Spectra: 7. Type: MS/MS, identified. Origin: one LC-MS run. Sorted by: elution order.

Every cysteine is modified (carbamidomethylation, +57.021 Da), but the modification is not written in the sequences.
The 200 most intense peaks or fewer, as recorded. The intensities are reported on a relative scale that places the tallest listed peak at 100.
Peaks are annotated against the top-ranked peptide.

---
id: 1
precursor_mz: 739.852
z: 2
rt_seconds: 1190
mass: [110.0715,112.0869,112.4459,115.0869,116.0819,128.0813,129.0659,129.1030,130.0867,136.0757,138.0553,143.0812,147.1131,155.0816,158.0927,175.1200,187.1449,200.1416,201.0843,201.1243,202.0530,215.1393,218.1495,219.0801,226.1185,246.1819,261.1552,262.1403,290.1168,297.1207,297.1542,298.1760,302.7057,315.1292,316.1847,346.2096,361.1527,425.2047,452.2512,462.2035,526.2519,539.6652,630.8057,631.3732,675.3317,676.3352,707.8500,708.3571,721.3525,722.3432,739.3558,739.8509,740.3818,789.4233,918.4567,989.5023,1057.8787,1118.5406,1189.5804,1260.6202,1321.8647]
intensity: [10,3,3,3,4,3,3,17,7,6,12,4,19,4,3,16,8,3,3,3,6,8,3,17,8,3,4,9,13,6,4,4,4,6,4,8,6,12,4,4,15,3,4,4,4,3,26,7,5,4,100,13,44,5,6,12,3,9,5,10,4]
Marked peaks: {"147.1131": "y1", "218.1495": "y2", "346.2096": "y4", "789.4233": "y8", "918.4567": "y9", "989.5023": "y10", "1118.5406": "y11", "1189.5804": "y12", "1260.6202": "y13", "630.8057": "y13 2+", "219.0801": "b2", "290.1168": "b3", "361.1527": "b4", "129.1030": "y1-H2O", "130.0867": "y1-NH3", "201.1243": "y2-NH3", "155.0816": "b2-CH4SO", "226.1185": "b3-CH4SO", "297.1542": "b4-CH4SO", "707.8500": "precursor-CH4SO 2+", "739.8509": "precursor 2+", "315.1292": "internal DAGA", "112.0869": "imm. R-NH3", "708.3571": "precursor-CH4SO 2+ M+1"}
Interpretation: AM[Oxidation]AAEAEATRDAGAK
Posterior probability: 99%
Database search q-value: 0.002; Protein match: Stomatin-1 (sto-1, Q19200); Protein positions: 215-229

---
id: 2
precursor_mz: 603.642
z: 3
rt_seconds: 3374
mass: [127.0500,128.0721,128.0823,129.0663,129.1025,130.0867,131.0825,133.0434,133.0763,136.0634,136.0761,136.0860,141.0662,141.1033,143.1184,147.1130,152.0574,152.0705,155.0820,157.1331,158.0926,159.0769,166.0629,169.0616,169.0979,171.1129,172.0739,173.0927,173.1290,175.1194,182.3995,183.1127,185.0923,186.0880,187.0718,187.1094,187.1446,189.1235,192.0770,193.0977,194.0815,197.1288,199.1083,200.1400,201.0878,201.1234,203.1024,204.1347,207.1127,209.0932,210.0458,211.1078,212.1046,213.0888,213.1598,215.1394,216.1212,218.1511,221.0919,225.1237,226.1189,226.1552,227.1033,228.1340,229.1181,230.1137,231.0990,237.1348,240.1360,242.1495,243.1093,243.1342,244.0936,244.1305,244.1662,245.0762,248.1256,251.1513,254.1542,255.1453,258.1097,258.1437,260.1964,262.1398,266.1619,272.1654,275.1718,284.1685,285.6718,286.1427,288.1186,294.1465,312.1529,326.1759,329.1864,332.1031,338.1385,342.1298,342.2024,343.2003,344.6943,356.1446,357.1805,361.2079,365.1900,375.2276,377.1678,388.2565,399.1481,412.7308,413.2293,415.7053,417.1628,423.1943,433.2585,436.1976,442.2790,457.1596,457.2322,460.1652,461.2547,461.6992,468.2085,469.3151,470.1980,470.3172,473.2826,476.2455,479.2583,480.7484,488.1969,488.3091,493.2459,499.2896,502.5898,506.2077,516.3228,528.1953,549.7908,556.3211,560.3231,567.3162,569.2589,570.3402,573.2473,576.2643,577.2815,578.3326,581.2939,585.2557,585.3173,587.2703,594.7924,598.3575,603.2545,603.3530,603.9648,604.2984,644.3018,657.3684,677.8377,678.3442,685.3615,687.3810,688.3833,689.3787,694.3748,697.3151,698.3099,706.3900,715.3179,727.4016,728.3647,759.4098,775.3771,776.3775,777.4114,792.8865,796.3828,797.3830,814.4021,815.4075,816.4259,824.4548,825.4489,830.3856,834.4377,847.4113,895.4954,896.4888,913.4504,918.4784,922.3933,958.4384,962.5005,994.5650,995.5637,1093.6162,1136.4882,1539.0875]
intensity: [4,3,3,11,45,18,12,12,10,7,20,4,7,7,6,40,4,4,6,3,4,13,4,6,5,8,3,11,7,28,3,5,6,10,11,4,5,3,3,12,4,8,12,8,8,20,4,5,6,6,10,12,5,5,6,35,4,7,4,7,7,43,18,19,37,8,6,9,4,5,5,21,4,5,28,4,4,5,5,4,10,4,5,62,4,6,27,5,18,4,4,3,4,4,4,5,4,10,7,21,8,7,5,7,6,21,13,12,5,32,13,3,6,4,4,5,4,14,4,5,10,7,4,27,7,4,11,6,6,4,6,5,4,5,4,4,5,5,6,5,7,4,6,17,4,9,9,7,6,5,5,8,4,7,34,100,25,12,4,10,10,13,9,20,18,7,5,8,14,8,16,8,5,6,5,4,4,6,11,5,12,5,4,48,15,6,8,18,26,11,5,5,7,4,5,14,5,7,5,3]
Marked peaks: {"147.1130": "y1", "218.1511": "y2", "275.1718": "y3", "388.2565": "y4", "687.3810": "y7", "847.4113": "y8", "243.1342": "b2", "342.2024": "b3", "479.2583": "b4", "240.1360": "b4 2+", "578.3326": "b5", "706.3900": "b6", "962.5005": "b9", "796.3828": "b15 2+", "129.1025": "y1-H2O", "130.0867": "y1-NH3", "200.1400": "y2-H2O", "201.1234": "y2-NH3", "258.1437": "y3-NH3", "499.2896": "y5-NH3", "830.3856": "y8-NH3", "958.4384": "y9-NH3", "775.3771": "y15-NH3 2+", "225.1237": "b2-H2O", "461.2547": "b4-H2O", "560.3231": "b5-H2O", "344.6943": "b6-H2O 2+", "759.4098": "b7-H2O", "215.1394": "a2", "242.1495": "internal IGA", "332.1031": "internal CGN", "460.1652": "internal QCGN", "133.0434": "imm. C(cam)", "688.3833": "y7 M+1"}
Interpretation: EIVHVQAGQCGNQIGAK
Posterior probability: 99%
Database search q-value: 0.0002; Protein match: Tubulin beta chain (ben-1, Q18817); Protein positions: 3-19

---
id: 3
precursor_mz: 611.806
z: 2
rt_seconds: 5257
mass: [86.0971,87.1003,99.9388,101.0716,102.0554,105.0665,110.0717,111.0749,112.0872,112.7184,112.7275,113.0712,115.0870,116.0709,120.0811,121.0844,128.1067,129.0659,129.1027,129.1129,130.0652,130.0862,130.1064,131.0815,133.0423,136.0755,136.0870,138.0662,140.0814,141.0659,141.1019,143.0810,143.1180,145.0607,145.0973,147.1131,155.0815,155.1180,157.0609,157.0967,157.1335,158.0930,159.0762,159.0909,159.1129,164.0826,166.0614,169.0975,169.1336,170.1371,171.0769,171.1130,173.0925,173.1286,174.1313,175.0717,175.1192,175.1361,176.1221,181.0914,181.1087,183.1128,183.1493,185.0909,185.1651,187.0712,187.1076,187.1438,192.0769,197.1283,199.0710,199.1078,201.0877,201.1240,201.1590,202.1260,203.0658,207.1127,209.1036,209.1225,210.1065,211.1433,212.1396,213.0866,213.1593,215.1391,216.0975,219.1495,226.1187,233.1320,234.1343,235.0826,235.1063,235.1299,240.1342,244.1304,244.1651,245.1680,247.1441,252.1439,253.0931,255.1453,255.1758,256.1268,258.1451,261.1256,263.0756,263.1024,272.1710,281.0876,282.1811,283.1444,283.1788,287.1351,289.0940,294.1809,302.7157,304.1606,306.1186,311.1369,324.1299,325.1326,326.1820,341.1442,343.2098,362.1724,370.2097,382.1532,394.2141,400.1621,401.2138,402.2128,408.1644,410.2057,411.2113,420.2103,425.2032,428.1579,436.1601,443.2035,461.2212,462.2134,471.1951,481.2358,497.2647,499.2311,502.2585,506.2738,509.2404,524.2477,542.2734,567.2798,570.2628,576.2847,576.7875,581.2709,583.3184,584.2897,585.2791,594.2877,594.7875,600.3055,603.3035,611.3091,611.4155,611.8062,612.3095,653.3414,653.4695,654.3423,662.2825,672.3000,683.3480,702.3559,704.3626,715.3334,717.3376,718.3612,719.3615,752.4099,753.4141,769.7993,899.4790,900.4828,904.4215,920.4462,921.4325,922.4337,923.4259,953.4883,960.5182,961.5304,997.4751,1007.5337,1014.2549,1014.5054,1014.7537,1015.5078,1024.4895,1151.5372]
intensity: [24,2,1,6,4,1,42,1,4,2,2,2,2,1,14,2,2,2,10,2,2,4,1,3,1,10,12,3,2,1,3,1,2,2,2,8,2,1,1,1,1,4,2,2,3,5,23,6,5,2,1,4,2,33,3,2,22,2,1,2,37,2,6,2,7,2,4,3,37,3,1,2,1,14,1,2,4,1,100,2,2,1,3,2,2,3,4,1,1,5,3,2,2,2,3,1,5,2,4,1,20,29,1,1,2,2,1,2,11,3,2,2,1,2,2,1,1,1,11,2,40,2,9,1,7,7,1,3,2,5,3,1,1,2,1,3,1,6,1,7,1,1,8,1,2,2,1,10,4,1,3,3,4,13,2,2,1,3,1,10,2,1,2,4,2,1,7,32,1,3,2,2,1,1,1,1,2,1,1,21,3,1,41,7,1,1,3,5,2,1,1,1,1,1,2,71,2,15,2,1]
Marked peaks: {"175.1192": "y1", "272.1710": "y2", "343.2098": "y3", "506.2738": "y4", "653.3414": "y5", "752.4099": "y6", "899.4790": "y7", "1014.5054": "y8", "576.2847": "y9 2+", "209.1036": "b2", "324.1299": "b3", "471.1951": "b4", "570.2628": "b5", "717.3376": "b6", "158.0930": "y1-NH3", "255.1453": "y2-NH3", "326.1820": "y3-NH3", "997.4751": "y8-NH3", "567.2798": "y9-H2O 2+", "306.1186": "b3-H2O", "181.1087": "a2", "443.2035": "a4", "542.2734": "a5", "611.8062": "precursor 2+", "141.1019": "internal AP-CO", "169.0975": "internal AP", "207.1127": "internal YA-CO", "219.1495": "internal FV-CO", "235.1063": "internal YA", "247.1441": "internal FV", "253.0931": "internal HD", "263.1024": "internal DF", "283.1444": "internal FY-CO", "311.1369": "internal FY", "362.1724": "internal DFV", "394.2141": "internal FVF", "400.1621": "internal HDF", "410.2057": "internal VFY", "499.2311": "internal HDFV", "509.2404": "internal DFVF", "110.0717": "imm. H", "112.0872": "imm. R-NH3", "120.0811": "imm. F", "129.1129": "imm. R", "136.0755": "imm. Y", "111.0749": "imm. H M+1", "121.0844": "imm. F M+1", "176.1221": "y1 M+1", "210.1065": "b2 M+1", "325.1326": "b3 M+1", "576.7875": "y9 2+ M+1", "654.3423": "y5 M+1", "753.4141": "y6 M+1", "900.4828": "y7 M+1", "1015.5078": "y8 M+1"}
Interpretation: AHDFVFYAPR
Posterior probability: 99%
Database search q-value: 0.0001; Protein match: Moesin/ezrin/radixin homolog 1 (erm-1, G5EGU8); Protein positions: 265-274

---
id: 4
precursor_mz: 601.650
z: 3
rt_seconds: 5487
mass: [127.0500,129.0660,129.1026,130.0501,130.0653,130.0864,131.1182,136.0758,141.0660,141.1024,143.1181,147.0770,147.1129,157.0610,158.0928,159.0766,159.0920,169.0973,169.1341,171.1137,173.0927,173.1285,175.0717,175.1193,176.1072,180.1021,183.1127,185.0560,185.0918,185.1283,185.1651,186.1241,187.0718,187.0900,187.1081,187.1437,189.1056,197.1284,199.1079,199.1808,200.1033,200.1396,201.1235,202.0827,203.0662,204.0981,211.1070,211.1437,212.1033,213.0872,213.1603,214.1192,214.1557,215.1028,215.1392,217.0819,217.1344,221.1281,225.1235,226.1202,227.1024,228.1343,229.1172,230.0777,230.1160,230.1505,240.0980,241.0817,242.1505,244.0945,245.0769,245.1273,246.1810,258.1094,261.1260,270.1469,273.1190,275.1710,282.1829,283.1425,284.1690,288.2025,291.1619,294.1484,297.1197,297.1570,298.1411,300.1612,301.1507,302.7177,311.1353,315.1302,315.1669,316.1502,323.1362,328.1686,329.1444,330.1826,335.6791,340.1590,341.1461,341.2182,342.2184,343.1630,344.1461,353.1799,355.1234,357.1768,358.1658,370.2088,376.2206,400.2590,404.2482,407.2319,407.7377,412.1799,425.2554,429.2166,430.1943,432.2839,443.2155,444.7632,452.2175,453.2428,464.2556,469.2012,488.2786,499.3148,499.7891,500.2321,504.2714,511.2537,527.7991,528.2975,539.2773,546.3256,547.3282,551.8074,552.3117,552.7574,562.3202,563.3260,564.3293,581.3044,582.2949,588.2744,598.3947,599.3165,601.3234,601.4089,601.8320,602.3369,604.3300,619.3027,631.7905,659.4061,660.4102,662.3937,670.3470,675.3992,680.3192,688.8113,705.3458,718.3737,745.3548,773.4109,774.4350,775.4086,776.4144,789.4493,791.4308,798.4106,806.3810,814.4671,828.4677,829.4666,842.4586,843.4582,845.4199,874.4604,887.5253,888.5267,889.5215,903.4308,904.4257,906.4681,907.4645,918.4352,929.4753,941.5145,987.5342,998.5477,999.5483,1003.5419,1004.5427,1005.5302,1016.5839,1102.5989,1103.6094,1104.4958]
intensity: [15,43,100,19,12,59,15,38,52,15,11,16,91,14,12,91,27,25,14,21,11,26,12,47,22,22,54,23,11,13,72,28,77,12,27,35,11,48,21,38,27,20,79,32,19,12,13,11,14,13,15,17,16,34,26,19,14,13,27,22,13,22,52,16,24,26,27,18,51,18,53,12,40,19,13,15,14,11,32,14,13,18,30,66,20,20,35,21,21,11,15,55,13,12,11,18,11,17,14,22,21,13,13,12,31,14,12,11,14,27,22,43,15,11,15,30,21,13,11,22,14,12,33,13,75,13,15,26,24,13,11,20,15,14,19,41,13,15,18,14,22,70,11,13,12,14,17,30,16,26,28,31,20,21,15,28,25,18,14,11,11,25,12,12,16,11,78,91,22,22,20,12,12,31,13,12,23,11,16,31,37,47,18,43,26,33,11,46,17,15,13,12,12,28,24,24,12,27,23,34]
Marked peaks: {"147.1129": "y1", "294.1484": "y2", "407.2319": "y3", "464.2556": "y4", "563.3260": "y5", "662.3937": "y6", "791.4308": "y7", "906.4681": "y8", "1005.5302": "y9", "845.4199": "y15 2+", "242.1505": "b2", "370.2088": "b3", "599.3165": "b5", "670.3470": "b6", "798.4106": "b7", "129.1026": "y1-H2O", "130.0864": "y1-NH3", "230.1505": "y2-CH4SO", "400.2590": "y4-CH4SO", "598.3947": "y6-CH4SO", "842.4586": "y8-CH4SO", "225.1235": "b2-NH3", "353.1799": "b3-NH3", "453.2428": "b4-H2O", "581.3044": "b5-H2O", "582.2949": "b5-NH3", "214.1557": "a2", "342.2184": "a3", "564.3293": "y5 M+1", "843.4582": "y8-CH4SO M+1", "907.4645": "y8 M+1"}
Interpretation: LQQTQAQVDEVVGIM[Oxidation]K
Posterior probability: 99%
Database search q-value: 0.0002; Protein match: Synaptobrevin-1 (snb-1, O02495); Protein positions: 24-39

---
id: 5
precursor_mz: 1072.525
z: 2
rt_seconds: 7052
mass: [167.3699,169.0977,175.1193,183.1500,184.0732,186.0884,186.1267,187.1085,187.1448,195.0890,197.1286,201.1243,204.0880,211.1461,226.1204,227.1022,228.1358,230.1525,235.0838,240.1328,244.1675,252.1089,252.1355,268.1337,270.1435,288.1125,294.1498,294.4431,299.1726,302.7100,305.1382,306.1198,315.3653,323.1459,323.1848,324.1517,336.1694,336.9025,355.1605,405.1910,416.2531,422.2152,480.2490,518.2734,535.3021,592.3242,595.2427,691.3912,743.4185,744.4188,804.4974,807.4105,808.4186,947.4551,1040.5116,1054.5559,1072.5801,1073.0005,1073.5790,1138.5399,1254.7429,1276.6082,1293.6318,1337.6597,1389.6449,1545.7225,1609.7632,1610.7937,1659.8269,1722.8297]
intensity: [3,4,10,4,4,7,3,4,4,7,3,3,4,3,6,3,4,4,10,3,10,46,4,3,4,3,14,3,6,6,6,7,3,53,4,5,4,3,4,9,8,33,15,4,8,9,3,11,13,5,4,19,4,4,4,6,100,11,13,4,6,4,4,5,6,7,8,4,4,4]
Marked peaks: {"294.1498": "y2", "480.2490": "y4", "807.4105": "y7", "1609.7632": "y15", "1722.8297": "y16", "252.1089": "b2", "323.1459": "b3", "422.2152": "b4", "535.3021": "b5", "592.3242": "b6", "691.3912": "b7", "1337.6597": "b13", "230.1525": "y2-CH4SO", "416.2531": "y4-CH4SO", "743.4185": "y7-CH4SO", "235.0838": "b2-NH3", "305.1382": "b3-H2O", "306.1198": "b3-NH3", "405.1910": "b4-NH3", "518.2734": "b5-NH3", "169.0977": "internal VS-H2O", "187.1085": "internal VS", "201.1243": "internal LS", "324.1517": "b3 M+1", "744.4188": "y7-CH4SO M+1", "808.4186": "y7 M+1"}
Interpretation: NHAVIGVLSDDTDPMVSVM[Oxidation]K
Posterior probability: 90%
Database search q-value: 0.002; Protein match: Probable 26S proteasome regulatory subunit 4 (rpt-2, O16368); Protein positions: 159-178

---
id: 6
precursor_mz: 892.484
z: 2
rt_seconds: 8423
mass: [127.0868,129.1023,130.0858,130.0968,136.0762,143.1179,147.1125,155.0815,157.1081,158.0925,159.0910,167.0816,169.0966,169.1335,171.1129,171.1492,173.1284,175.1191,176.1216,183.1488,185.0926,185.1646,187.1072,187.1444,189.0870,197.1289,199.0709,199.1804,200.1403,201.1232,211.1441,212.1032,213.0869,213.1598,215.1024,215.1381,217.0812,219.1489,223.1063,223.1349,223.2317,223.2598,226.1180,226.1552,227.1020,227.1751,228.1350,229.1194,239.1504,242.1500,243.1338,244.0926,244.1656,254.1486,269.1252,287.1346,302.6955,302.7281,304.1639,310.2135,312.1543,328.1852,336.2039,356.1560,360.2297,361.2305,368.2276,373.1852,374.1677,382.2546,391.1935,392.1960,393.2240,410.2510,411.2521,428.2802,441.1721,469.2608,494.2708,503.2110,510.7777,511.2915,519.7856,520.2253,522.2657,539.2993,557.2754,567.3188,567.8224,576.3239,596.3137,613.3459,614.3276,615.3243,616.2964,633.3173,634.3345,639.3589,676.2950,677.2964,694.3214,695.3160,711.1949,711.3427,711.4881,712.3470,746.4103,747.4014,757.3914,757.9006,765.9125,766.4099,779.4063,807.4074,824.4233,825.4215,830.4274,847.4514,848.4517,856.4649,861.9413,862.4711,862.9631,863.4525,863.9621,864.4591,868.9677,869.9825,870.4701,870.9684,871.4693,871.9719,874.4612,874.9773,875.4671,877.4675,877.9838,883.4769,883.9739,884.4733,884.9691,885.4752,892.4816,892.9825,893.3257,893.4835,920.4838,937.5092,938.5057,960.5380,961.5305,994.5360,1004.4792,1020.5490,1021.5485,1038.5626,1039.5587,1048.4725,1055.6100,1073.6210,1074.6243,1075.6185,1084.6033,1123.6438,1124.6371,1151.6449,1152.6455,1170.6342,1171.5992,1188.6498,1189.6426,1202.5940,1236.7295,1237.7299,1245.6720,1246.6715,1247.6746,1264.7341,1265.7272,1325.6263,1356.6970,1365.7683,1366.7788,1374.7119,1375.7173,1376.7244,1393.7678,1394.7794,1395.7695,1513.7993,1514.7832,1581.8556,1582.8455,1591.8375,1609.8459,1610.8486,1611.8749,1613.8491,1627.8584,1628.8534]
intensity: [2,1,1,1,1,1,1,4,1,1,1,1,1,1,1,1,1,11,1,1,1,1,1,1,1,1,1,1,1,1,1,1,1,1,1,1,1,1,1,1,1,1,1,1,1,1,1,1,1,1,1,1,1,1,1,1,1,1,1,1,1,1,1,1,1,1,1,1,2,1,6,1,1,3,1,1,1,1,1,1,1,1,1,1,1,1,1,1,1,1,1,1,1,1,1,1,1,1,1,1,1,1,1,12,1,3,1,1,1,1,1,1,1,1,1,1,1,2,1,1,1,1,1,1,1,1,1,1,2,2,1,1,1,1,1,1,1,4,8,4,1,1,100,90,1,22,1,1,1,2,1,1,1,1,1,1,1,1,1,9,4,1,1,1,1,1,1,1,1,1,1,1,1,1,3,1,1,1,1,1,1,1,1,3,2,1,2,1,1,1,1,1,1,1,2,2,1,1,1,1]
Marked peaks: {"175.1191": "y1", "304.1639": "y2", "391.1935": "y3", "633.3173": "y5", "746.4103": "y6", "847.4514": "y7", "960.5380": "y8", "1073.6210": "y9", "1188.6498": "y10", "1245.6720": "y11", "1374.7119": "y12", "765.9125": "y13 2+", "863.9621": "y15 2+", "155.0815": "b2", "254.1486": "b3", "410.2510": "b4", "539.2993": "b5", "596.3137": "b6", "711.3427": "b7", "824.4233": "b8", "937.5092": "b9", "469.2608": "b9 2+", "1038.5626": "b10", "519.7856": "b10 2+", "1151.6449": "b11", "576.3239": "b11 2+", "1264.7341": "b12", "1393.7678": "b13", "1609.8459": "b15", "157.1081": "y1-H2O", "158.0925": "y1-NH3", "287.1346": "y2-NH3", "373.1852": "y3-H2O", "374.1677": "y3-NH3", "503.2110": "y4-NH3", "616.2964": "y5-NH3", "830.4274": "y7-NH3", "1055.6100": "y9-H2O", "1170.6342": "y10-H2O", "614.3276": "y11-H2O 2+", "1356.6970": "y12-H2O", "1513.7993": "y13-NH3", "757.3914": "y13-NH3 2+", "1611.8749": "y14-H2O", "393.2240": "b4-NH3", "522.2657": "b5-NH3", "694.3214": "b7-NH3", "807.4074": "b8-NH3", "920.4838": "b9-NH3", "1020.5490": "b10-H2O", "510.7777": "b10-H2O 2+", "567.3188": "b11-H2O 2+", "1591.8375": "b15-H2O", "127.0868": "a2", "226.1552": "a3", "382.2546": "a4", "1123.6438": "a11", "1236.7295": "a12", "1365.7683": "a13", "1581.8556": "a15", "883.4769": "precursor-H2O 2+", "883.9739": "precursor-NH3 2+", "892.4816": "precursor 2+", "169.1335": "internal PV-CO", "187.1444": "internal LT-CO", "189.0870": "internal ES-CO", "197.1289": "internal PV", "199.0709": "internal ES-H2O", "199.1804": "internal IL-CO", "201.1232": "internal DI-CO", "215.1381": "internal LT", "217.0812": "internal ES", "227.1751": "internal IL", "229.1194": "internal DI", "243.1338": "internal LE", "176.1216": "y1 M+1", "392.1960": "y3 M+1", "411.2521": "b4 M+1", "567.8224": "b11-H2O 2+ M+1", "712.3470": "b7 M+1", "766.4099": "y13 2+ M+1", "825.4215": "b8 M+1", "848.4517": "y7 M+1", "864.4591": "y15 2+ M+1", "884.4733": "precursor-NH3 2+ M+1", "884.9691": "precursor-NH3 2+ M+2", "885.4752": "precursor-NH3 2+ M+3", "892.9825": "precursor 2+ M+1", "893.4835": "precursor 2+ M+2", "938.5057": "b9 M+1", "1021.5485": "b10-H2O M+1", "1039.5587": "b10 M+1", "1074.6243": "y9 M+1", "1075.6185": "y9 M+2", "1152.6455": "b11 M+1", "1237.7299": "a12 M+1", "1246.6715": "y11 M+1", "1247.6746": "y11 M+2", "1265.7272": "b12 M+1", "1366.7788": "a13 M+1", "1375.7173": "y12 M+1", "1376.7244": "y12 M+2", "1394.7794": "b13 M+1", "1582.8455": "a15 M+1", "1610.8486": "b15 M+1"}
Interpretation: GPVREGDILTLLESER
Posterior probability: 99%
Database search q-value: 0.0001; Protein match: Small ribosomal subunit protein eS28 (rps-28, Q95Y04); Protein positions: 44-59

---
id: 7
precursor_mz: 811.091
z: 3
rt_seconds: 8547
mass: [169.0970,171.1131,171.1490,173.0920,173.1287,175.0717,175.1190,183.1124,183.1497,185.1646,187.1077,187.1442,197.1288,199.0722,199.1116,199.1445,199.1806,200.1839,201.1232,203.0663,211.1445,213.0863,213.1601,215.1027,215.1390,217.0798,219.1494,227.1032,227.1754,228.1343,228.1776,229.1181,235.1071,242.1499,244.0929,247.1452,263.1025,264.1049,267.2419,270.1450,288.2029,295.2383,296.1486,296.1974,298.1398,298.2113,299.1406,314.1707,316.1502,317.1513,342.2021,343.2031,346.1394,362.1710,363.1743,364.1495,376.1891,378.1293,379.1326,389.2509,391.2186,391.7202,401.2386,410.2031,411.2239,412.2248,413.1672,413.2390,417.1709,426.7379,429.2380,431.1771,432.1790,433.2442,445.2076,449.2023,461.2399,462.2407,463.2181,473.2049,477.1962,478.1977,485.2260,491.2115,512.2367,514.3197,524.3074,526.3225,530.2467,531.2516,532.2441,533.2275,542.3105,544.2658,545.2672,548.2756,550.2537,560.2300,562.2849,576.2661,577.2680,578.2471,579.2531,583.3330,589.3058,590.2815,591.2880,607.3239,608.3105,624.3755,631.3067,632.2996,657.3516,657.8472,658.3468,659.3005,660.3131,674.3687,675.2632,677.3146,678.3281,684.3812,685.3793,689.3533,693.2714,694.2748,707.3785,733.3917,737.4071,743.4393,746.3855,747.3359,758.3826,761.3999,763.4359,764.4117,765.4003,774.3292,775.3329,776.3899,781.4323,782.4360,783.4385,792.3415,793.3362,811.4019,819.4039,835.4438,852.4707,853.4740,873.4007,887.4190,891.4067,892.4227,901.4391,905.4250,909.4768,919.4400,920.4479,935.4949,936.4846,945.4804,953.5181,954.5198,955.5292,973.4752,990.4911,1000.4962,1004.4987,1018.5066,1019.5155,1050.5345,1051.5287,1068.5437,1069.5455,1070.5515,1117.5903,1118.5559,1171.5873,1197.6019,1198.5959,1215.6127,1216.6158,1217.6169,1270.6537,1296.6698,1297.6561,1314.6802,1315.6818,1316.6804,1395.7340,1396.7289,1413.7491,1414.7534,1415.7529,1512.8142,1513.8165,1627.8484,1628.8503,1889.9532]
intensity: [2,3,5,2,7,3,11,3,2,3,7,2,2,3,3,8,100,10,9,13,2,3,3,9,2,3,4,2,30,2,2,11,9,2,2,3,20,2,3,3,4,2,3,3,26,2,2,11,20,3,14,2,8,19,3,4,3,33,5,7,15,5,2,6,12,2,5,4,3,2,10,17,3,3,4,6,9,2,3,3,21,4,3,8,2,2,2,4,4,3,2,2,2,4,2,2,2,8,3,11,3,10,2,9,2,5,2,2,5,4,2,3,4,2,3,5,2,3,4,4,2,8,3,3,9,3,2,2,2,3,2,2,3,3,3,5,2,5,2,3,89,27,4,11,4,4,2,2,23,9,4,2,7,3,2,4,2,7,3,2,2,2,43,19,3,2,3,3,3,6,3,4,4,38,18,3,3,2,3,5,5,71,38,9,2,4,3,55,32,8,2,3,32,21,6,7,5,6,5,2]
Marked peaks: {"175.1190": "y1", "288.2029": "y2", "389.2509": "y3", "583.3330": "y5", "684.3812": "y6", "781.4323": "y7", "391.2186": "y7 2+", "852.4707": "y8", "426.7379": "y8 2+", "953.5181": "y9", "1068.5437": "y10", "1215.6127": "y11", "608.3105": "y11 2+", "1314.6802": "y12", "1413.7491": "y13", "707.3785": "y13 2+", "1512.8142": "y14", "1627.8484": "y15", "1889.9532": "y17", "945.4804": "y17 2+", "227.1754": "b2", "342.2021": "b3", "429.2380": "b4", "657.3516": "b6", "919.4400": "b8", "1018.5066": "b9", "764.4117": "y7-NH3", "835.4438": "y8-NH3", "936.4846": "y9-NH3", "1050.5345": "y10-H2O", "1197.6019": "y11-H2O", "1296.6698": "y12-H2O", "1297.6561": "y12-NH3", "1395.7340": "y13-H2O", "1396.7289": "y13-NH3", "411.2239": "b4-H2O", "524.3074": "b5-H2O", "901.4391": "b8-H2O", "1000.4962": "b9-H2O", "199.1806": "a2", "401.2386": "a4", "169.0970": "internal AP", "171.1490": "internal VV-CO", "173.0920": "internal TA", "173.1287": "internal SL-CO", "175.0717": "internal DS-CO", "183.1124": "internal SL-H2O", "187.1077": "internal DV-CO", "187.1442": "internal TL-CO", "197.1288": "internal TL-H2O", "199.0722": "internal DT-H2O", "199.1445": "internal VV", "201.1232": "internal SL", "203.0663": "internal DS", "215.1027": "internal DV", "215.1390": "internal TL", "217.0798": "internal DT", "219.1494": "internal VF-CO", "229.1181": "internal ID", "235.1071": "internal DF-CO", "247.1452": "internal VF", "263.1025": "internal DF", "270.1450": "internal TAP", "298.1398": "internal IDS-H2O", "298.2113": "internal VVV", "314.1707": "internal DVV", "316.1502": "internal IDS", "346.1394": "internal FDT-H2O", "362.1710": "internal FDV", "364.1495": "internal FDT", "376.1891": "internal LDF", "378.1293": "internal DFD", "413.2390": "internal DVVV", "431.1771": "internal DSLD", "461.2399": "internal FDVV", "463.2181": "internal SLDF", "477.1962": "internal DFDV", "491.2115": "internal LDFD", "607.3239": "internal PTGHTL", "200.1839": "a2 M+1", "228.1776": "b2 M+1", "264.1049": "internal DF M+1", "299.1406": "internal IDS-H2O M+1", "317.1513": "internal IDS M+1", "343.2031": "b3 M+1", "363.1743": "internal FDV M+1", "379.1326": "internal DFD M+1", "391.7202": "y7 2+ M+1", "412.2248": "b4-H2O M+1", "432.1790": "internal DSLD M+1", "462.2407": "internal FDVV M+1", "478.1977": "internal DFDV M+1", "685.3793": "y6 M+1", "782.4360": "y7 M+1", "783.4385": "y7 M+2", "853.4740": "y8 M+1", "920.4479": "b8 M+1", "954.5198": "y9 M+1", "955.5292": "y9 M+2", "1019.5155": "b9 M+1", "1051.5287": "y10-H2O M+1", "1069.5455": "y10 M+1", "1070.5515": "y10 M+2", "1198.5959": "y11-H2O M+1", "1216.6158": "y11 M+1", "1217.6169": "y11 M+2", "1315.6818": "y12 M+1", "1316.6804": "y12 M+2", "1414.7534": "y13 M+1", "1415.7529": "y13 M+2", "1513.8165": "y14 M+1", "1628.8503": "y15 M+1"}
Interpretation: LIDSLDFDVVVFDTAPTGHTLR
Posterior probability: 99%
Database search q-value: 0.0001; Protein match: ATPase asna-1 (asna-1, P30632); Protein positions: 146-167

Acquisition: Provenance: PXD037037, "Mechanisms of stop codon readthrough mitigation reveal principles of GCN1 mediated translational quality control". Species listed for the study: Caenorhabditis elegans and Homo sapiens. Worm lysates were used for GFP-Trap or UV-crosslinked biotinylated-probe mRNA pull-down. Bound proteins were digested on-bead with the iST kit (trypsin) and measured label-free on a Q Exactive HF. The protease here was trypsin. Data were collected with HCD fragmentation on Q Exactive HF.